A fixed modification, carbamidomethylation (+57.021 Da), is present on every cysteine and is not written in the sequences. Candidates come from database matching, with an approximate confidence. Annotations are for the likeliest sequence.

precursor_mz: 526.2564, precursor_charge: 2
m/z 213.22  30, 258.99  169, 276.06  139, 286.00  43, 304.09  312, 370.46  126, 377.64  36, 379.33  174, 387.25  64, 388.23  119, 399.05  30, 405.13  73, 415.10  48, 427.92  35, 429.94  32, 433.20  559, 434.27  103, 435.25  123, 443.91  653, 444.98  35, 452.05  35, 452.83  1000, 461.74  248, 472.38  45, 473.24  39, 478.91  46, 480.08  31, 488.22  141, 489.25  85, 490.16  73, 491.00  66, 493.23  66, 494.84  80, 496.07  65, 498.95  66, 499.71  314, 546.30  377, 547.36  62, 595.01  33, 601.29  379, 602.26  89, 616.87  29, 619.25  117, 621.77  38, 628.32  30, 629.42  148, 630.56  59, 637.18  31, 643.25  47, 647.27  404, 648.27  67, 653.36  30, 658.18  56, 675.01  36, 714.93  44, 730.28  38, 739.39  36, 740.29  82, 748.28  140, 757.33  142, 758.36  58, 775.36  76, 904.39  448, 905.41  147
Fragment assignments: 258.99 b_2-H2O+, 286.00 y_2-H2O+, 304.09 y_2+, 379.33 y_6-H2O++, 387.25 b_3-H2O+, 388.23 y_6++ or b_3-NH3+, 405.13 b_3+, 415.10 y_3-H2O+, 433.20 y_3+, 434.27 y_3+ M+1, 452.83 b_7++ or y_7-H2O++, 461.74 y_7++, 488.22 b_4-H2O+, 546.30 y_4+, 547.36 y_4+ M+1, 601.29 b_5-H2O+, 619.25 b_5+, 647.27 y_5+, 648.27 y_5+ M+1, 730.28 b_6-H2O+, 748.28 b_6+, 757.33 y_6-H2O+, 775.36 y_6+, 904.39 b_7+
Suggested sequence: (+42.01)-SFQTLERE - firm, 99%
Elemental formula: C45H70N12O17 | Monoisotopic mass: 1050.4982 Da | Mass error: +0.1 ppm | Intensity explained: 62% | Bonds covered: 7 of 7 | Organism: Schizosaccharomyces pombe | Observed mass: 1050.498 Da | Order taken from the database: none

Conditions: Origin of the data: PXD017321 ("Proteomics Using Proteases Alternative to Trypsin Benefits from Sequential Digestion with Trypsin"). Sample species: Schizosaccharomyces pombe OY26. Sample conditions: strain: oy26; material: whole cell lysate; extract: in-gel digest with GluC. The protein sample was treated with Glu-C for digestion. Mass spectrometer LTQ Orbitrap Elite, fragmentation CID. Fragments were measured at unit resolution, so match them within 0.5 m/z.